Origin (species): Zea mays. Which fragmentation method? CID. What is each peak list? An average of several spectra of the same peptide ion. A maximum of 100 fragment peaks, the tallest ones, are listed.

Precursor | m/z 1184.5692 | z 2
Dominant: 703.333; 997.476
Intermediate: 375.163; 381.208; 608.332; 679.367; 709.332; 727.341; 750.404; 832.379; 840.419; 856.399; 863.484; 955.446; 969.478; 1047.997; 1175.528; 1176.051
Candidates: {"C[+57.0215]LTPPSALDGEC[+57.0215]GFLAANLYAK": 0.90}
Chemical formula: C104H162N26O33S2; Stretches of unproven order: C1-L2, P4-A7, G10-F14, N18-L19, Y20-K22
Fragment assignments:
b3 375.16
y3 381.21
y5 608.33
y6 679.37
b7-H2O 709.33
b7 727.34
y7 750.40
b8 840.42
y8 863.48
b9 955.45
y19++ 997.48
y20++ 1048.00
precursor-NH3++ 1176.05